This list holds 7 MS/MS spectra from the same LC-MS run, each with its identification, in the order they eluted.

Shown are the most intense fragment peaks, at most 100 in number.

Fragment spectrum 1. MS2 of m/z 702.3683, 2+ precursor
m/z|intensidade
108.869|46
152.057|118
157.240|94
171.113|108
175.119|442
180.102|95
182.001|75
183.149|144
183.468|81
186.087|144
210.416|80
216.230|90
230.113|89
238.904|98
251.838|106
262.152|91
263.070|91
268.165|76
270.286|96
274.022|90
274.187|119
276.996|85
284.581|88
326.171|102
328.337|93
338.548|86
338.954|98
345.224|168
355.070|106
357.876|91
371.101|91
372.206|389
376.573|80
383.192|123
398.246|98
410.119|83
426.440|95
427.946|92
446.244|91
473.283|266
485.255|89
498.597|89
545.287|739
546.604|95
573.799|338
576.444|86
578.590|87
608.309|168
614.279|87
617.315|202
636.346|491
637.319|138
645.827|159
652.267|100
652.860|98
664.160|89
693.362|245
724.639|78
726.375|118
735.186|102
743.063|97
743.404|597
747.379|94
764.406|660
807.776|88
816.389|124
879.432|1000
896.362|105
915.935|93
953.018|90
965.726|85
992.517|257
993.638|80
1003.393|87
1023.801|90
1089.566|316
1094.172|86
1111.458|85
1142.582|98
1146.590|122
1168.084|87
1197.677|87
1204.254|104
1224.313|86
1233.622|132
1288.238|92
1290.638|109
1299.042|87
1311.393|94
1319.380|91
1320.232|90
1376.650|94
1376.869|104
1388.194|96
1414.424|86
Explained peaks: 175.119 y1 | 274.187 y2 | 345.224 y3 | 473.283 y4 | 636.346 y5 | 764.406 y6 | 879.432 y7 | 992.517 y8 | 1089.566 y9 | 545.287 y9++ | 1146.590 y10 | 573.799 y10++ | 1233.622 y11 | 617.315 y11++ | 1290.638 y12 | 645.827 y12++ | 171.113 b2 | 747.379 y6-NH3 | 608.309 y11-H2O++ | 693.362 p-H2O++ | 268.165 int(GPL) | 326.171 int(PLD) | 383.192 int(GPLD)
Best candidate: LGSGPLDQYQAVR, firm
Mods: none | Formula: C61H98N18O20 | Bond coverage: 12 of 12 | Residues whose order the peaks leave open: none

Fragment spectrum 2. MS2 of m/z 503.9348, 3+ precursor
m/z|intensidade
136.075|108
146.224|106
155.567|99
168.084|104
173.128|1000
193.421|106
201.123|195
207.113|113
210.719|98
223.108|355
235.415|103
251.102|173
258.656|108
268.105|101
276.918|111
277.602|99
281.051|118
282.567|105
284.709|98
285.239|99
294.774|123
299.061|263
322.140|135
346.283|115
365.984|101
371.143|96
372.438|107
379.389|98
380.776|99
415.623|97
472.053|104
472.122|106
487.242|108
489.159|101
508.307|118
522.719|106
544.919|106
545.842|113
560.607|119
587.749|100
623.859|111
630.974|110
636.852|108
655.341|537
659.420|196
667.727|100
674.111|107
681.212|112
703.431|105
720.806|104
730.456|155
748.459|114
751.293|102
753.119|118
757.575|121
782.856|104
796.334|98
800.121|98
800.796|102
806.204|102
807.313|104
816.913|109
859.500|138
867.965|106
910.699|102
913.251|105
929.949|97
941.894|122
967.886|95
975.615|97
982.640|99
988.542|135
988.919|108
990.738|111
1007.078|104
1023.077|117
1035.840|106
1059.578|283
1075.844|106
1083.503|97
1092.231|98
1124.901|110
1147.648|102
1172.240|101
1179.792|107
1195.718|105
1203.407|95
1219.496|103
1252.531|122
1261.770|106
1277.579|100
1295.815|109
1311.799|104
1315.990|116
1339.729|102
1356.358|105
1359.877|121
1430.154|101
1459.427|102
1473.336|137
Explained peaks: 659.420 y6 | 730.456 y7 | 859.500 y8 | 988.542 y9 | 1059.578 y10 | 655.341 y12++ | 201.123 b2 | 173.128 a2 | 322.140 int(SYA) | 136.075 Imm-Y
Best candidate: TVSYAEEATAALKR, good
Mods: none | Formula: C65H108N18O23 | Bond coverage: 6 of 13 | Residues whose order the peaks leave open: T1-V2, S3-Y4, T9-R14

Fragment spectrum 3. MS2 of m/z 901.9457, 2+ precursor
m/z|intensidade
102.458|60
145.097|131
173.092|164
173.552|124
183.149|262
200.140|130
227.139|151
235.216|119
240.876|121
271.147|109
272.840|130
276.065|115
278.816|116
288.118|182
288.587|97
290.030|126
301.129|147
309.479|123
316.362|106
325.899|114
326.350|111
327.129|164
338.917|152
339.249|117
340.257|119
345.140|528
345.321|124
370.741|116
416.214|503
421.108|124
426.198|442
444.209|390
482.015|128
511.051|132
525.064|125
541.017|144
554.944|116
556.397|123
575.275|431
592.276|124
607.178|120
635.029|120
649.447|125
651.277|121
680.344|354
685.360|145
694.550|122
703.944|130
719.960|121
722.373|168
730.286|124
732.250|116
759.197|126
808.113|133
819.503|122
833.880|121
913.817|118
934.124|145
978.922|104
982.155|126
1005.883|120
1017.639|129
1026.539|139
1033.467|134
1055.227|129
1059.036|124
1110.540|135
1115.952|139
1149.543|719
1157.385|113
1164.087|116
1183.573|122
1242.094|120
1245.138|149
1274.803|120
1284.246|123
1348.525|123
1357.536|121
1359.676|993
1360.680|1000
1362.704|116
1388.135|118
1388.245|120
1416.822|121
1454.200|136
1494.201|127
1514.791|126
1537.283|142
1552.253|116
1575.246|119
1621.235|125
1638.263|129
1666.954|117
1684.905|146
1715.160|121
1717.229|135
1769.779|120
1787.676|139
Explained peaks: 722.373 y6 | 1149.543 y10 | 575.275 y10++ | 1359.676 y12 | 680.344 y12++ | 173.092 b2 | 288.118 b3 | 345.140 b4 | 444.209 b5 | 327.129 b4-H2O | 426.198 b5-H2O | 145.097 a2 | 416.214 a5 | 1360.680 y12 13C
Best candidate: TADGVPLPSENFDEALK, good
Mods: none | Formula: C79H123N19O29 | Bond coverage: 6 of 16 | Residues whose order the peaks leave open: T1-A2, P6-L7, P8-N11, F12-K17

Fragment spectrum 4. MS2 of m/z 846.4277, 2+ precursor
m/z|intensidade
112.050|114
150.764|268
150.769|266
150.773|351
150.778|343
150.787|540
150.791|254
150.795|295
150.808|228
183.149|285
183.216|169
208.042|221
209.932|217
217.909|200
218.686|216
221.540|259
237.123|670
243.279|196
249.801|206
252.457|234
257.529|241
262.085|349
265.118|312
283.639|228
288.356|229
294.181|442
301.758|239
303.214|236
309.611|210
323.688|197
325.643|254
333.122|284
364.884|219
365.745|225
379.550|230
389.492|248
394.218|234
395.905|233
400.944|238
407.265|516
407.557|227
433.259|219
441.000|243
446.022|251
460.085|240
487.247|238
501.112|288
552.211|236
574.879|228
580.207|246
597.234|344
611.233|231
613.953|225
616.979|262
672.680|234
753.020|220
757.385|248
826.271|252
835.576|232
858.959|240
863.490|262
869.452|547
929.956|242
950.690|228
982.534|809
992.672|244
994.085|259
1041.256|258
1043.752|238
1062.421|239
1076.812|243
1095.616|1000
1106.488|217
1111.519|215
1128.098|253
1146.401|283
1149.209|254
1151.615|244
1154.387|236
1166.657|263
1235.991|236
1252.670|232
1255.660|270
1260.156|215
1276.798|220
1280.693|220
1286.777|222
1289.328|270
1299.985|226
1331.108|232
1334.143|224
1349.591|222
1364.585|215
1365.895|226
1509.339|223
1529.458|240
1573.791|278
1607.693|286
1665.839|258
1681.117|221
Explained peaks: 294.181 y2 | 407.265 y3 | 869.452 y7 | 982.534 y8 | 1095.616 y9 | 1166.657 y10 | 1280.693 y11 | 265.118 b2 | 597.234 b5 | 580.207 b5-NH3 | 237.123 a2 | 333.122 int(M[Oxidation]NA)
Best candidate: TYM[Oxidation]NAILNNAYLFK, firm
Mods: oxidation on M3 | Formula: C78H118N18O22S | Bond coverage: 8 of 13 | Residues whose order the peaks leave open: T1-Y2, N8-Y11, F13-K14

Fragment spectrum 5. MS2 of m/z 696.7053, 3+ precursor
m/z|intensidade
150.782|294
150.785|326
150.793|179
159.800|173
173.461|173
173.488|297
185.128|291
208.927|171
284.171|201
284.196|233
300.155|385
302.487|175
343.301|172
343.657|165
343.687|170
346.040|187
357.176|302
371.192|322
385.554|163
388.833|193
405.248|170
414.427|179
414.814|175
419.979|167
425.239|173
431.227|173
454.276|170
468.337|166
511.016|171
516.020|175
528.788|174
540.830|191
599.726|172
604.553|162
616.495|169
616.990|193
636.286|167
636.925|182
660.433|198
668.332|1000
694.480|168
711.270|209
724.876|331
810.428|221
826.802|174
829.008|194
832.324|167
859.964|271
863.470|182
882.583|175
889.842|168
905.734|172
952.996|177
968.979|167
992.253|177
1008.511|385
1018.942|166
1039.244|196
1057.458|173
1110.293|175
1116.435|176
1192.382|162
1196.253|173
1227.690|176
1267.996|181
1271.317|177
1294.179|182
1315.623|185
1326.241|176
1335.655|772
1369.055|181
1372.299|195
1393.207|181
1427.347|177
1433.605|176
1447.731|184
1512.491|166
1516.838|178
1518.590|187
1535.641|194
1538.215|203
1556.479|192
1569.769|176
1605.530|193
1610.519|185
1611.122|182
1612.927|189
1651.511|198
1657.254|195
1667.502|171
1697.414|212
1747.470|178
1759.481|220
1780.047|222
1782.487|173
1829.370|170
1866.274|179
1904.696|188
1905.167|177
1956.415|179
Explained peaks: 284.171 y2 | 454.276 y4 | 1008.511 y8 | 1335.655 y11 | 668.332 y11++ | 724.876 y12++ | 185.128 b2 | 300.155 b3 | 371.192 b4
Best candidate: IADAVGLLPTEYDLYGIHK, good
Mods: none | Formula: C97H150N22O29 | Bond coverage: 8 of 18 | Residues whose order the peaks leave open: I1-A2, V5-L7, P9-E11, Y12-Y15, G16-I17, H18-K19

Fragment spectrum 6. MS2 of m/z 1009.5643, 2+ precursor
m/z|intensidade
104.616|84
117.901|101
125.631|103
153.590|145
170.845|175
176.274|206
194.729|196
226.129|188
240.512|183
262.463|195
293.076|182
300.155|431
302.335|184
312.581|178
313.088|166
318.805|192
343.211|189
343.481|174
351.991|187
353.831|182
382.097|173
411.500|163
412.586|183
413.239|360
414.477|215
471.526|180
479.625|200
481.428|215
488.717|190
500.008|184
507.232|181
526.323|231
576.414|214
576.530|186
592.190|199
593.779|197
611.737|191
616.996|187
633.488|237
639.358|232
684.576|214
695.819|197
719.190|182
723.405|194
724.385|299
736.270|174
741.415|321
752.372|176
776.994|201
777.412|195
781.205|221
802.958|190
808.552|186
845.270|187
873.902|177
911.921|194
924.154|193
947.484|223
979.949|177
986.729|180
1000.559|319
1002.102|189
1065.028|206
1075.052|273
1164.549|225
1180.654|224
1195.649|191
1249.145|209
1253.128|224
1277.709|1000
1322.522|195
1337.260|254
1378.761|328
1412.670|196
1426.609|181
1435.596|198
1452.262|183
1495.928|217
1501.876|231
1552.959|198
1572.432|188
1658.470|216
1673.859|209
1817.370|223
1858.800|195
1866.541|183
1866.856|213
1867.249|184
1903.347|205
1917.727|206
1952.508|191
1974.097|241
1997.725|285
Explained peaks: 1180.654 y12 | 1277.709 y13 | 639.358 y13++ | 1378.761 y14 | 300.155 b3 | 413.239 b4 | 526.323 b5 | 741.415 b7 | 723.405 b7-H2O | 724.385 b7-NH3 | 1000.559 p-H2O++
Best candidate: LGELLNTPPPGLDEAVAIAK, good
Mods: none | Formula: C91H152N22O29 | Bond coverage: 6 of 19 | Residues whose order the peaks leave open: L1-E3, P9-K20

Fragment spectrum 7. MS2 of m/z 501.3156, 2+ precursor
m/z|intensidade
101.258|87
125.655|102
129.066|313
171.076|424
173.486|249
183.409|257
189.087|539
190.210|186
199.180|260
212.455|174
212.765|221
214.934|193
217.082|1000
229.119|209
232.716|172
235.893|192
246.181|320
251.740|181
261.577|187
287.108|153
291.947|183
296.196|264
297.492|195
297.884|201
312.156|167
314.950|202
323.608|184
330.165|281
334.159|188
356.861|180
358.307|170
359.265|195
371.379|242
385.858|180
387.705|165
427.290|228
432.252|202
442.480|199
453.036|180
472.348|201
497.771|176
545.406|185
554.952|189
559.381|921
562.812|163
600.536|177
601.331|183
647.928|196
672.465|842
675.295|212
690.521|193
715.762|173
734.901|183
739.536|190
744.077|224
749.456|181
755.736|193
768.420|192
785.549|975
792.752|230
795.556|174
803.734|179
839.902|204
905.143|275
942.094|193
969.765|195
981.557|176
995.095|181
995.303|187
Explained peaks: 246.181 y2 | 359.265 y3 | 472.348 y4 | 559.381 y5 | 672.465 y6 | 785.549 y7 | 217.082 b2 | 330.165 b3 | 312.156 b3-H2O | 189.087 a2 | 427.290 int(LLSL)
Best candidate: TDLLSLIVK, firm
Mods: none | Formula: C46H84N10O14 | Bond coverage: 6 of 8 | Residues whose order the peaks leave open: T1-D2, V8-K9

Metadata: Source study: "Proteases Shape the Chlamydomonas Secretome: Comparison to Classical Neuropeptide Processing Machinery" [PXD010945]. The sample was sourced from Chlamydomonas reinhardtii. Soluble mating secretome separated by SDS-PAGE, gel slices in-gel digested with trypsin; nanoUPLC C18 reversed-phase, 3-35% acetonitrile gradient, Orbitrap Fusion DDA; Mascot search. Conditions of this sample: material: soluble secretome of mating gametes; extract: SDS-PAGE gel slice, tryptic digest. Protease used: trypsin. Source instrument: Orbitrap Fusion.